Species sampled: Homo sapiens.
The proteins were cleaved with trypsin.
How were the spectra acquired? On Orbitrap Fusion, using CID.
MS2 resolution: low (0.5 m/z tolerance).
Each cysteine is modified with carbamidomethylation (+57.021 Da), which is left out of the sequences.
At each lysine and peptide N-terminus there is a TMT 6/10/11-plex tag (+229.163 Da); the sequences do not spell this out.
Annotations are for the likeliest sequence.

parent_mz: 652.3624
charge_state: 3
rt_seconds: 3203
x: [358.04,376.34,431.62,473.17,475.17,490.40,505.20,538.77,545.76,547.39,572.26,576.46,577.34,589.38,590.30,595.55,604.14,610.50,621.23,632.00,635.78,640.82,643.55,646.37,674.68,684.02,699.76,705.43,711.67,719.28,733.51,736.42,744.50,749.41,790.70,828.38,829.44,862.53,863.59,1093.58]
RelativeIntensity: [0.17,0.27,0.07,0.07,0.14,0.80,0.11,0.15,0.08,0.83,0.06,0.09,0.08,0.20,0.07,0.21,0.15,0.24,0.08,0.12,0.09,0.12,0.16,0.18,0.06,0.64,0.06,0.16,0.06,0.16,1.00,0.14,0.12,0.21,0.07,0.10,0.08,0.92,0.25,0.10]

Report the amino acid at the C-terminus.
The residue is lysine (K).

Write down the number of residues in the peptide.
A total of 13 residues.

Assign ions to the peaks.
  376.34 y1 +K
  490.40 y2 +N
  589.38 y3 +V
  736.42 y4 +F
  1093.58 y7 +PME
  547.39 y7++
  604.14 y8++ +I
  749.41 b5
  862.53 b6 +I
  431.62 b6++
  545.76 b8++ +PM
  610.50 b9++ +E
  684.02 b10++ +F
  733.51 b11++ +V
  790.70 b12++ +N
  646.37 precursor-H2O+++
  590.30 y3 13C
  863.59 b6 13C

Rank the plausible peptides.
FDSGIIPMEFVNK
Estimated probability: 99%

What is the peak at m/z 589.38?
That's y3 at m/z 589.38, in other words the last 3 residues (VNK), charge 1+.

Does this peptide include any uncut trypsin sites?
Missed cleavages: none.

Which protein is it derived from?
ATP-citrate synthase (ACLY, P53396), residues 950 to 962.

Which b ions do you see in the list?
b5, b6, b8, b9, b10, b11 and b12.